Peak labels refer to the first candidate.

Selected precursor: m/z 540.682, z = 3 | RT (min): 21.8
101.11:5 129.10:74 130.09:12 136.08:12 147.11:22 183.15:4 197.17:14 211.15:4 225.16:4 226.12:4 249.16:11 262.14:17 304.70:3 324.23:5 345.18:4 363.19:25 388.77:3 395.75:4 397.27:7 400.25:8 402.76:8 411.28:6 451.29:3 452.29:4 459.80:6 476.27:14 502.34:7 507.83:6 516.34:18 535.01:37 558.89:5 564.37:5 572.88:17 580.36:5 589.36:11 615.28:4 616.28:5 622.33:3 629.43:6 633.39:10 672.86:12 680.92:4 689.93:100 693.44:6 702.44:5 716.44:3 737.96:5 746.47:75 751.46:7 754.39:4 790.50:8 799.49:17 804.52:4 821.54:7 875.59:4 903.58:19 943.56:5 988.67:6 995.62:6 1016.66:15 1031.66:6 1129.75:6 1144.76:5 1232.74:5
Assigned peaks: 101.11 is a1, 129.10 is y1-H2O, 130.09 is y1-NH3, 147.11 is y1, 183.15 is int PI-CO, 211.15 is int PI, 225.16 is b2-NH3, 262.14 is y2, 304.70 is b5-NH3++, 324.23 is int PII, 345.18 is y3-H2O, 363.19 is y3, 400.25 is y7++, 402.76 is b7-NH3++, 411.28 is b7++, 451.29 is b8-NH3++, 452.29 is b4-NH3, 459.80 is b8++, 476.27 is y4, 507.83 is b9-NH3++, 516.34 is b9++, 535.01 is prec-NH3+++, 564.37 is b10-NH3++, 572.88 is b10++, 589.36 is y5, 629.43 is b11++, 633.39 is y11++, 680.92 is y12-H2O++, 689.93 is y12++, 702.44 is y6, 746.47 is y13++, 799.49 is y7, 804.52 is b7-NH3, 821.54 is b7, 995.62 is y9, 1144.76 is b10
Best match: KILNRPVPIIITDK
Match confidence: firm, 99%
PTMs: none; Chemical formula: C75H134N20O19; Monoisotopic mass: 1619.0134 Da; Backbone bonds with an ion: 11 of 13; Protein: HMGL-like domain protein (DVU_0398, Q72F17); Protein positions: 372-385; Protein's organism: Nitratidesulfovibrio vulgaris; Measured neutral mass: 1619.024 Da; Stretches of unproven order: N4-R5, P6-V7

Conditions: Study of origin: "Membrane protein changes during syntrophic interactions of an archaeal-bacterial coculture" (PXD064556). Species in the dataset: Nitratidesulfovibrio vulgaris str. Hildenborough and Methanococcus maripaludis S2. Enzyme: trypsin. Instrument used: Orbitrap Exploris 480. Fragmentation used: HCD.